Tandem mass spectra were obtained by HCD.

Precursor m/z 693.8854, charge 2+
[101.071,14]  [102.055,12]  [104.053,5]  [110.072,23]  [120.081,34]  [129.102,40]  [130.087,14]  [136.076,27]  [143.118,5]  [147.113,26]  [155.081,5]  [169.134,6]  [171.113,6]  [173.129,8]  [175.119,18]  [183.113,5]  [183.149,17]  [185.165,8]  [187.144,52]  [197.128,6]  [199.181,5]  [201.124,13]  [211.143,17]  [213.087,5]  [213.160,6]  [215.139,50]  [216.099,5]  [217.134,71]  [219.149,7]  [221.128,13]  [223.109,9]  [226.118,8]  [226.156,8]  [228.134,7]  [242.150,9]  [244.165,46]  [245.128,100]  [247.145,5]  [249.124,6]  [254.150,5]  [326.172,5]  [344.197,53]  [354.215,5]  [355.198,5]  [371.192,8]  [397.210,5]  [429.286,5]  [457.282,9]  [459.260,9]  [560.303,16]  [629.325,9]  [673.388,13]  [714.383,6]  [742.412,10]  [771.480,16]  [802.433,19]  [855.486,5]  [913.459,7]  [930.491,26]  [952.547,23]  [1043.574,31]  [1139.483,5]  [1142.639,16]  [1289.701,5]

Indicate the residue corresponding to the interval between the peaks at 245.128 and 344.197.
The gap is 99.069, which matches valine (V), residue mass 99.068.

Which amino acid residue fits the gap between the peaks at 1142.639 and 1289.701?
Delta = 147.062; match: phenylalanine (F) (residue mass 147.068).

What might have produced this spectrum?
1) PFVLQEITSQPK (secure, 99%)

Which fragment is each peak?
- y_1 +K, 147.11
- y_2 +P, 244.17
- y_4 +SQ, 459.26
- y_5 +T, 560.30
- y_6 +I, 673.39
- y_7 +E, 802.43
- y_8 +Q, 930.49
- y_9 +L, 1043.57
- y_10 +V, 1142.64
- y_11 +F, 1289.70
- b_2 +PF, 245.13
- b_3 +V, 344.20
- b_4 +L, 457.28
- b_6 +QE, 714.38
- y_1-H2O, 129.10
- y_1-NH3, 130.09
- y_2-H2O, 226.16
- y_3-H2O, 354.22
- y_3-NH3, 355.20
- y_8-NH3, 913.46
- a_2, 217.13
- a_4, 429.29
- int(VL-CO), 185.17
- int(IT-CO), 187.14
- int(IT-H2O), 197.13
- int(VL), 213.16
- int(IT), 215.14
- int(SQ), 216.10
- int(FV-CO), 219.15
- int(QP), 226.12
- int(LQ), 242.15
- int(FV), 247.15
- int(LQE), 371.19
- imm. Q, 101.07
- imm. E, 102.06
- imm. F, 120.08